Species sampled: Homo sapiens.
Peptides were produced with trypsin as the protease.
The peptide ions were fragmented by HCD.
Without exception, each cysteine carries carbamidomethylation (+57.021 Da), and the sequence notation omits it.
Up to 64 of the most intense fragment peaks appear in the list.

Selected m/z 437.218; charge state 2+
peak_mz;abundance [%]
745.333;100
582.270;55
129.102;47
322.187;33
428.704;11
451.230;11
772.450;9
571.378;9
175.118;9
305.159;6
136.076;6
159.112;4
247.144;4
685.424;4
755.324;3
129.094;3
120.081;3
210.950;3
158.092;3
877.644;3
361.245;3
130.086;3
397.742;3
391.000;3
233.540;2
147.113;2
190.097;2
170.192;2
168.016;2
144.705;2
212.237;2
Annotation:
175.118 y1
322.187 y2
451.230 y3
582.270 y4
745.333 y5
158.092 y1-NH3
305.159 y2-NH3
428.704 prec-NH3^2
120.081 Imm-F
136.076 Imm-Y
Assignment: KYMEFR, confident, 99%
Molecular formula: C40H60N10O10S; Theoretical neutral mass: 872.4215 Da; Intensity explained: 67%; Bond coverage: 5 of 5; Protein: SEC14-like protein 3 (SEC14L3, Q9UDX4); Residues: 58-63; Organism: Homo sapiens